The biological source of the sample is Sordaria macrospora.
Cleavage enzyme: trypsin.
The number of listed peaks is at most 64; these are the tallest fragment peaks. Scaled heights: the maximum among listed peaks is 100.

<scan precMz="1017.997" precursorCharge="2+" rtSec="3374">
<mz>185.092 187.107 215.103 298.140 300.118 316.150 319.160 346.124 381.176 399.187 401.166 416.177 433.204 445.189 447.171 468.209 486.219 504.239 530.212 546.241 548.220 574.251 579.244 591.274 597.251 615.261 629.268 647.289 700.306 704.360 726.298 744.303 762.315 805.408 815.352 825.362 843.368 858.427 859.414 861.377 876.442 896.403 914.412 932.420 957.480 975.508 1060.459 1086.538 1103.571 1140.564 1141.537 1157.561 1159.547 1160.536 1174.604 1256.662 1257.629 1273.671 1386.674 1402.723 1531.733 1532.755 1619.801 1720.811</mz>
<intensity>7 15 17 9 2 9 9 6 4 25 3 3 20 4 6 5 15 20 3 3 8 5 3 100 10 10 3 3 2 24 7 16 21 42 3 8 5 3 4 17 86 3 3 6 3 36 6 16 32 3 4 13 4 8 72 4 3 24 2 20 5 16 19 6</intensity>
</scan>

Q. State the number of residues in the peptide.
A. Length: 20 residues.

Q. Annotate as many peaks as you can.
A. 319.160 y3 +GDK | 433.204 y4 +N | 591.274 y6 +SA | 704.360 y7 +I | 805.408 y8 +T | 876.442 y9 +A | 975.508 y10 +V | 1103.571 y11 +Q | 1174.604 y12 +A | 1273.671 y13 +V | 1402.723 y14 +E | 215.103 b2 +DV | 316.150 b3 +T | 762.315 b7 | 861.377 b8 +V | 932.420 b9 +A | 1159.547 b11 +QV | 1531.733 b15 | 416.177 y4-NH3 | 574.251 y6-NH3 | 858.427 y9-H2O | 859.414 y9-NH3 | 1086.538 y11-NH3 | 1256.662 y13-NH3 | 298.140 b3-H2O | 399.187 b4-H2O | 486.219 b5-H2O | 615.261 b6-H2O | 744.303 b7-H2O | 843.368 b8-H2O | 914.412 b9-H2O | 1141.537 b11-H2O | 187.107 a2 | 346.124 int(SEE) | 445.189 int(SEEV) | 447.171 int(TSEE)

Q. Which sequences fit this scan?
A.
  DVTTSEEVAQVATISANGDK (prob. 0.99)

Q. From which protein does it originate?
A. Heat shock protein 60 (SMACR_02337, A0A8S8ZTK5), residues 160 to 179.